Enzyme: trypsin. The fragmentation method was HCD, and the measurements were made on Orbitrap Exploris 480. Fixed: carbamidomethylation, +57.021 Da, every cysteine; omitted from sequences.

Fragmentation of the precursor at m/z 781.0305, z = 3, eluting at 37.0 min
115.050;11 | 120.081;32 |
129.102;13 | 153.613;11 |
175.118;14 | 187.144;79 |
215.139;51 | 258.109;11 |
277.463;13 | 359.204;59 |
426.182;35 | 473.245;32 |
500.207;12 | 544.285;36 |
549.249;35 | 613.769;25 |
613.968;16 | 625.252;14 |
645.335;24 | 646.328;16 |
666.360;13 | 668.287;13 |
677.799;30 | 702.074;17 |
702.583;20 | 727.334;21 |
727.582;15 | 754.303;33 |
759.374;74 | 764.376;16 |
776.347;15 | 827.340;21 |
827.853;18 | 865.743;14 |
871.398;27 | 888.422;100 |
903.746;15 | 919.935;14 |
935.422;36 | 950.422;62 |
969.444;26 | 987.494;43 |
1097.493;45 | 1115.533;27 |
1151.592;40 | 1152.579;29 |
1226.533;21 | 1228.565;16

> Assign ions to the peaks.
175.118 -> y1 | 359.204 -> y3 | 473.245 -> y4 | 544.285 -> y5 | 645.335 -> y6 | 759.374 -> y7 | 888.422 -> y8 | 987.494 -> y9 | 1115.533 -> y10 | 625.252 -> b5 | 754.303 -> b6 | 426.182 -> b7++ | 950.422 -> b8 | 1097.493 -> b9 | 549.249 -> b9++ | 1226.533 -> b10 | 613.769 -> b10++ | 677.799 -> b11++ | 727.334 -> b12++ | 871.398 -> y8-NH3 | 258.109 -> EQ internal | 120.081 -> F immonium

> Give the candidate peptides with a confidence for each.
KHEDDEPVFEQVENTANPSR
How sure: 99%

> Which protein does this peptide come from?
Zinc finger MYM-type protein 2 (Zmym2, Q9CU65), residues 1281 to 1300.

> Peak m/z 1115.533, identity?
The signal at m/z 1115.533 is annotated y10: the last 10 residues (QVENTANPSR), charge 1+.

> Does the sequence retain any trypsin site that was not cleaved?
1, namely after K1.